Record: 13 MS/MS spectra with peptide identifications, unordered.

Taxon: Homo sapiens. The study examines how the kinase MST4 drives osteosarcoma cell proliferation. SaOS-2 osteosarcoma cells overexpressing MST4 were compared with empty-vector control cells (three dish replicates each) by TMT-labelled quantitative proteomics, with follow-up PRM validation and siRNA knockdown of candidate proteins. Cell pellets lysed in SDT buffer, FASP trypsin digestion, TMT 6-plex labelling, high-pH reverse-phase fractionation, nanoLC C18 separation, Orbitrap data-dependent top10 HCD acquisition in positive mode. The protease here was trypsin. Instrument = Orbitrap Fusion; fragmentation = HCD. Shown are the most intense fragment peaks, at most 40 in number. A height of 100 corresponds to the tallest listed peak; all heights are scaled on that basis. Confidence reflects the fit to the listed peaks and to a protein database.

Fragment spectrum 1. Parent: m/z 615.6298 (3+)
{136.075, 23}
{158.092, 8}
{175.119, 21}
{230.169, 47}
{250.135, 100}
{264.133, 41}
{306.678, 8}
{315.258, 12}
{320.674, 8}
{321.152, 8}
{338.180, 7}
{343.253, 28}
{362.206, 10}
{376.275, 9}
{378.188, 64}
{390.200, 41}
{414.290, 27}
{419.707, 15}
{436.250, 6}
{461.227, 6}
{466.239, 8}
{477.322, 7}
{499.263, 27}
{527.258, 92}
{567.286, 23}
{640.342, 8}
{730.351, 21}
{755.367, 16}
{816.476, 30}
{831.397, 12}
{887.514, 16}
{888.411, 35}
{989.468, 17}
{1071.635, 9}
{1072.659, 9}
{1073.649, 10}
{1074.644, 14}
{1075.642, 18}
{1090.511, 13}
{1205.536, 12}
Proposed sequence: (tmt)-C(cam)HLDTTGTYTQYR - 99%
Annotation:
136.075  imm(Y)
158.092  y1-NH3
175.119  y1
230.169  whole tag
264.133  b2(2+)
320.674  b3(2+)
321.152  y2-NH3
338.180  y2
362.206  a1
378.188  b4(2+)
390.200  b1
419.707  b5-H2O(2+)
466.239  y3
499.263  a2
527.258  b2
567.286  y4
640.342  b3
730.351  y5
755.367  b4
831.397  y6
888.411  y7
989.468  y8
1090.511  y9
1205.536  y10

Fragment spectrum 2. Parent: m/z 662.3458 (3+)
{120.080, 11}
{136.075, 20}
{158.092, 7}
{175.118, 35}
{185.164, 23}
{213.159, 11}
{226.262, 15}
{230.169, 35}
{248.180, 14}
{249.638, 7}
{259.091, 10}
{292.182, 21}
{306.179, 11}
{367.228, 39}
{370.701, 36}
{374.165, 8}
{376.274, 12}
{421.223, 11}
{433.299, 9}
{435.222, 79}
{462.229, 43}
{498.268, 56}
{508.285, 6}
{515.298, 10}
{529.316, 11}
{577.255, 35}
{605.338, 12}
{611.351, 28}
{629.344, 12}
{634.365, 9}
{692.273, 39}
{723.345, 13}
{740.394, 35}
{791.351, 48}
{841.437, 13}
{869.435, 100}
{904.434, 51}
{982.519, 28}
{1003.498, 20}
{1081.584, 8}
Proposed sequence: (tmt)-HMIEEIVLVDDASER - 99%
Annotation:
158.092  y1-NH3
175.118  y1
185.164  int IV-CO
213.159  int IV
230.169  whole tag
249.638  b2(2+)
259.091  int EE
306.179  b3(2+)
367.228  b1
370.701  b4(2+)
374.165  y3-NH3
435.222  b5(2+)
462.229  y4
498.268  b2
577.255  y5
611.351  b3
740.394  b4
791.351  y7
841.437  b13(2+)
869.435  b5
904.434  y8
982.519  b6
1003.498  y9
1081.584  b7

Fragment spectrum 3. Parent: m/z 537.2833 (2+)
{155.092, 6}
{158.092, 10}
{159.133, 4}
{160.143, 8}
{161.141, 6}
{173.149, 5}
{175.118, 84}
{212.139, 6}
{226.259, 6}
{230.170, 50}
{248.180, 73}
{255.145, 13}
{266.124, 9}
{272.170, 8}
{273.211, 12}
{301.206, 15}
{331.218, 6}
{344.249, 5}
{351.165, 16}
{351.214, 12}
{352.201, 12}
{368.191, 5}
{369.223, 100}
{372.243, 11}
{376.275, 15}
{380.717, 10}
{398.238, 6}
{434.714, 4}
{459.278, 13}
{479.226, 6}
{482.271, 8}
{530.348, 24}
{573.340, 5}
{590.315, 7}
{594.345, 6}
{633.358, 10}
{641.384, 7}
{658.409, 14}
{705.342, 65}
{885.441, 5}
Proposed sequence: (tmt)-AASMDPPR - 99%
Annotation:
158.092  y1-NH3
175.118  y1
230.170  whole tag
255.145  y2-NH3
272.170  y2
273.211  a1
301.206  b1
344.249  a2
351.214  y3-H2O
352.201  y3-NH3
369.223  y3
372.243  b2
459.278  b3
590.315  b4
705.342  b5

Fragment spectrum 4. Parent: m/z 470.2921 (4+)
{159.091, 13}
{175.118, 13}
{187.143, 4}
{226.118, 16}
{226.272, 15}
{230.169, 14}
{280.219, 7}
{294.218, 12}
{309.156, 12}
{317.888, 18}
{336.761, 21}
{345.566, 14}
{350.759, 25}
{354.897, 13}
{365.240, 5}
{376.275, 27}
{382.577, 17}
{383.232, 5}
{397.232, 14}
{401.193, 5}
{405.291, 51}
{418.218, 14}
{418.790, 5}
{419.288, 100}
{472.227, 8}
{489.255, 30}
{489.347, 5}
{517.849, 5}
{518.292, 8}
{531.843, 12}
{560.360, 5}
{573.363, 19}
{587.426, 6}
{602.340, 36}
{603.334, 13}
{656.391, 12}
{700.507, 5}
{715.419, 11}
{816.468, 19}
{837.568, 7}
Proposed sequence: (tmt)-K(tmt)IHPQTIIAGWR - 99%
Annotation:
159.091  imm(W)
175.118  y1
226.118  int PQ
230.169  whole tag
294.218  b1(2+)
350.759  b2(2+)
354.897  b5(3+)
401.193  y3-NH3
418.218  y3
419.288  b3(2+)
472.227  y4-NH3
489.255  y4
531.843  b5(2+)
573.363  b6-H2O(2+)
587.426  b1
602.340  y5
700.507  b2
715.419  y6
816.468  y7
837.568  b3

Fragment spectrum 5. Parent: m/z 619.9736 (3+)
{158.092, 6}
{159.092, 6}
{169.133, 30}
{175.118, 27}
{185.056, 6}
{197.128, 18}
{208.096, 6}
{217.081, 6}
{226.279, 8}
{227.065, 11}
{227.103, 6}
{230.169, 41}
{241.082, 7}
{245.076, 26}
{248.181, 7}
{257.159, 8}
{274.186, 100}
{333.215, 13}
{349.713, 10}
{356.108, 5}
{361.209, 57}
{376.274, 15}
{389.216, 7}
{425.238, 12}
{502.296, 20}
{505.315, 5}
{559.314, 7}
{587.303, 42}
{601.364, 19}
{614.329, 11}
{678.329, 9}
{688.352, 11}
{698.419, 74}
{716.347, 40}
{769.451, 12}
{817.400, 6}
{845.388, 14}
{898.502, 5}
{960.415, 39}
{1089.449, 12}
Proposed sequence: (tmt)-MPEEEDEAPVLDVR - 99%
Annotation:
158.092  y1-NH3
169.133  int PV-CO
175.118  y1
197.128  int PV
217.081  int ED-CO
227.065  int ED-H2O
227.103  int PE
230.169  whole tag
245.076  int ED
257.159  y2-NH3
274.186  y2
333.215  a1
349.713  y6(2+)
361.209  b1
389.216  y3
425.238  int PVLD
502.296  y4
559.314  a3
587.303  b3
601.364  y5
688.352  a4
698.419  y6
716.347  b4
769.451  y7
845.388  b5
898.502  y8
960.415  b6
1089.449  b7

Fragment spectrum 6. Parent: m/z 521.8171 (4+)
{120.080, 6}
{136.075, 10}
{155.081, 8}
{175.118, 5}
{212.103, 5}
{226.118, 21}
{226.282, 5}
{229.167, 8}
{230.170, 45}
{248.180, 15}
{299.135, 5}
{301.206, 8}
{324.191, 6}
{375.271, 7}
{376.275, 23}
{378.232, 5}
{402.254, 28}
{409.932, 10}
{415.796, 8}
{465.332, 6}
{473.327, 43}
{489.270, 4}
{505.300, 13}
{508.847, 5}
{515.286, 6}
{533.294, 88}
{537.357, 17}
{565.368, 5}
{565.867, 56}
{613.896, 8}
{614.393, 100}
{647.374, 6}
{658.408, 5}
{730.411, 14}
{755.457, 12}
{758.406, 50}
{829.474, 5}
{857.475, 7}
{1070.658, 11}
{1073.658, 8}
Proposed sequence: (tmt)-ATMPQVPGGSVK(tmt)PK(tmt) - 99%
Annotation:
155.081  int PG
212.103  int PGG
226.118  int PQ
230.170  whole tag
299.135  int PGGS
301.206  b1
376.275  y1
402.254  b2
409.932  y8(3+)
415.796  y3(2+)
465.332  y4(2+)
473.327  y2
505.300  a3
508.847  y5(2+)
515.286  b3-H2O
533.294  b3
537.357  y6(2+)
565.867  y7(2+)
614.393  y8(2+)
730.411  a5
755.457  int PGGSVK(tmt)
758.406  b5
829.474  a6
857.475  b6

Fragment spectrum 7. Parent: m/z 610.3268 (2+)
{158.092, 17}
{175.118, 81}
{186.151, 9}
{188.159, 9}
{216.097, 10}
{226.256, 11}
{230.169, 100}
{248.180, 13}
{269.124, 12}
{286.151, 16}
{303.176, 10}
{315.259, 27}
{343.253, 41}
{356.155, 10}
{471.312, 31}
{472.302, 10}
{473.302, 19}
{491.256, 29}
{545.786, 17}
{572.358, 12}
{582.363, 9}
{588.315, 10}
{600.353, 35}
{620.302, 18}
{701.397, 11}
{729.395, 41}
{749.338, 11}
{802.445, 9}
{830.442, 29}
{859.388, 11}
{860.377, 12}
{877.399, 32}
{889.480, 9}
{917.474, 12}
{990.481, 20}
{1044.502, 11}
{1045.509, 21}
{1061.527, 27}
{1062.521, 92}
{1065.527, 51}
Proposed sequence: (tmt)-LQEETSQR - 99%
Annotation:
158.092  y1-NH3
175.118  y1
216.097  int SQ
230.169  whole tag
286.151  y2-NH3
303.176  y2
315.259  a1
343.253  b1
471.312  b2
491.256  y4
572.358  a3
600.353  b3
620.302  y5
701.397  a4
729.395  b4
749.338  y6
802.445  a5
830.442  b5
859.388  y7-H2O
860.377  y7-NH3
877.399  y7
889.480  a6
917.474  b6

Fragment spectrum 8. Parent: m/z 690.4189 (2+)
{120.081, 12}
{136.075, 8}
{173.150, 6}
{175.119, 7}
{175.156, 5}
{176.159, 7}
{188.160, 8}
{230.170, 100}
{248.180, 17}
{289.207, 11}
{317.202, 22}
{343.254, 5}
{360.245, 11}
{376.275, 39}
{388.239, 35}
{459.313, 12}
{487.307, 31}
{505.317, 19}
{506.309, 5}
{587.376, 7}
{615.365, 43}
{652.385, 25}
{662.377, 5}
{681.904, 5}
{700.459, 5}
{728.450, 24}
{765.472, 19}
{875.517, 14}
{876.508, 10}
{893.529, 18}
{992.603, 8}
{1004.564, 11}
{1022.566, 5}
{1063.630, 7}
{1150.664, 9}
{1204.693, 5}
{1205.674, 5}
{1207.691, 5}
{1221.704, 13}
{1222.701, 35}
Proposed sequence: (tmt)-SAVQLFEK(tmt) - 99%
Annotation:
120.081  imm(F)
230.170  whole tag
289.207  a1
317.202  b1
360.245  a2
376.275  y1
388.239  b2
459.313  a3
487.307  b3
505.317  y2
615.365  b4
652.385  y3
681.904  precursor-NH3(2+)
700.459  a5
728.450  b5
765.472  y4
875.517  b6
876.508  y5-NH3
893.529  y5
992.603  y6
1004.564  b7
1063.630  y7

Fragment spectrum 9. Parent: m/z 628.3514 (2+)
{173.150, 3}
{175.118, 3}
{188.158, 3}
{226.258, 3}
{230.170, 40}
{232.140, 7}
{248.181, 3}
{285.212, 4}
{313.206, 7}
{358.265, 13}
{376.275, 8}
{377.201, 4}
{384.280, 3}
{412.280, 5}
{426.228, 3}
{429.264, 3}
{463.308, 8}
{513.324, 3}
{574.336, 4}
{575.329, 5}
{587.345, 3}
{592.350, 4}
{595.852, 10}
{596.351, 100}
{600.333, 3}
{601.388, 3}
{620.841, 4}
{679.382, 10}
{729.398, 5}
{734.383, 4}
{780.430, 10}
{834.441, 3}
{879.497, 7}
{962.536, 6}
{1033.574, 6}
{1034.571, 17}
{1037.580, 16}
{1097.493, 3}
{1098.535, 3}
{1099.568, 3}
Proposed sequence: (tmt)-M(ox)VTSESK(tmt) - 99%
Annotation:
230.170  whole tag
358.265  y1-H2O
376.275  y1
463.308  y2
513.324  b3-CH4SO
574.336  y3-H2O
575.329  y3-NH3
592.350  y3
596.351  precursor-CH4SO(2+)
679.382  y4
729.398  b5-CH4SO
780.430  y5
879.497  y6

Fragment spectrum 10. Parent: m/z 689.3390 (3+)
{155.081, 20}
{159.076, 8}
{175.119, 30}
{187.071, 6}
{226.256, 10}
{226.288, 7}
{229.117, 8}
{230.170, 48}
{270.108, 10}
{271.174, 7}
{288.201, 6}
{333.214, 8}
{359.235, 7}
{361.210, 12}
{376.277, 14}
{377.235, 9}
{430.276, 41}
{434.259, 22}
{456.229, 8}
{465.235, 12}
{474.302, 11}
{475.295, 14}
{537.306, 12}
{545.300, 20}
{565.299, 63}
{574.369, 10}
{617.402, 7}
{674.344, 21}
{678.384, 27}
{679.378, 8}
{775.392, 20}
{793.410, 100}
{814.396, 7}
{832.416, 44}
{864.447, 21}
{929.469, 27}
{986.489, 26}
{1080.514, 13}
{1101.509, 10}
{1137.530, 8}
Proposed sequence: (tmt)-FGMLDATDGPGTEDAALR - 99%
Annotation:
155.081  int GP
159.076  int GT
175.119  y1
187.071  int DA
229.117  int LD
230.170  whole tag
270.108  int DGP
271.174  y2-NH3
288.201  y2
359.235  y3
377.235  b1
430.276  y4
434.259  b2
456.229  y9-H2O(2+)
465.235  y9(2+)
537.306  a3
545.300  y5
565.299  b3
674.344  y6
678.384  b4
775.392  y7
793.410  b5
814.396  y8-H2O
832.416  y8
864.447  b6
929.469  y9
986.489  y10
1080.514  b8
1101.509  y11
1137.530  b9

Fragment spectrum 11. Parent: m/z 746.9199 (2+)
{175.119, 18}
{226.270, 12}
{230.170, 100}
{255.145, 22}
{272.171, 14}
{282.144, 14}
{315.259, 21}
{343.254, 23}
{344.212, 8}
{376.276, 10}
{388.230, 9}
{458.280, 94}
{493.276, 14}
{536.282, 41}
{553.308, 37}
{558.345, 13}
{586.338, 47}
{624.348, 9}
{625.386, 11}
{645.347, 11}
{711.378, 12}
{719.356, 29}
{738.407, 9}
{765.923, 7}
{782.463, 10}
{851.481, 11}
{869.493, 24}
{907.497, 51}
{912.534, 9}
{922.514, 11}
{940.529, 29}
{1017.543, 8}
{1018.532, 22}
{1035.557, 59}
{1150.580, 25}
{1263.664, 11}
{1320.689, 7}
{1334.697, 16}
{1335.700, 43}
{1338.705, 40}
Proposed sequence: (tmt)-LDQPVSAPPSPR - 99%
Annotation:
175.119  y1
230.170  whole tag
255.145  y2-NH3
272.171  y2
282.144  int PPS
315.259  a1
343.254  b1
458.280  b2
536.282  y5-NH3
553.308  y5
558.345  a3
586.338  b3
624.348  y6
711.378  y7
738.407  precursor-NH3(2+)
782.463  b5
851.481  b6-H2O
869.493  b6
907.497  y9
912.534  a7
922.514  b7-H2O
940.529  b7
1017.543  y10-H2O
1018.532  y10-NH3
1035.557  y10
1150.580  y11

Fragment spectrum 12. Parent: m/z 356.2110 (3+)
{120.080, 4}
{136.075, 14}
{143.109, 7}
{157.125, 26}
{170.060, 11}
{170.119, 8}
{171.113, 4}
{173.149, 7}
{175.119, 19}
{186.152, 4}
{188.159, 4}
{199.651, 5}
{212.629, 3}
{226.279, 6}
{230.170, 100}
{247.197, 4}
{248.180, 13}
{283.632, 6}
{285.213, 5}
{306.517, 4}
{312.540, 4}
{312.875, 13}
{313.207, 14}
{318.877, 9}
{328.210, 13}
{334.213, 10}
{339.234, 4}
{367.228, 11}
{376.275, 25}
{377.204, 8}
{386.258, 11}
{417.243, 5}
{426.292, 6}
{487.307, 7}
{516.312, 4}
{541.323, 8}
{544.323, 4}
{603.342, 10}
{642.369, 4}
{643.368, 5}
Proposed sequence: (tmt)-HPSVLER - 90%
Annotation:
175.119  y1
230.170  whole tag
339.234  a1
367.228  b1
417.243  y3
516.312  y4
603.342  y5

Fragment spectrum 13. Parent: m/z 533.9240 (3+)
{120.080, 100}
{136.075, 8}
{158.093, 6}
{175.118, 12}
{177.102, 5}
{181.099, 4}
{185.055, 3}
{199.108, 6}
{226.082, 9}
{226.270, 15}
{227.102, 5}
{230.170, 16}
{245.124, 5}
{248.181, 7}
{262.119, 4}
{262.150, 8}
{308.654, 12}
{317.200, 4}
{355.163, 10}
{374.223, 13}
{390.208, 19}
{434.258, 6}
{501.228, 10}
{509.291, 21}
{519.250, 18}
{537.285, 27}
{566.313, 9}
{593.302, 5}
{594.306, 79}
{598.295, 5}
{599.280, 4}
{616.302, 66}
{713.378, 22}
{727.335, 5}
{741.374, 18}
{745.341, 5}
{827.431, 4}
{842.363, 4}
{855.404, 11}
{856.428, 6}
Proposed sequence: (tmt)-SGYGFNEPEQSR - 99%
Annotation:
120.080  imm(F)
136.075  imm(Y)
158.093  y1-NH3
175.118  y1
199.108  int EP-CO
227.102  int EP
230.170  whole tag
245.124  y2-NH3
262.119  int FN
262.150  y2
308.654  y5(2+)
317.200  b1
355.163  y9(3+)
374.223  b2
390.208  y3
509.291  a3
519.250  y4
537.285  b3
566.313  a4
594.306  b4
598.295  y5-H2O
599.280  y5-NH3
616.302  y5
713.378  a5
727.335  y6-H2O
741.374  b5
745.341  y6
842.363  y7-NH3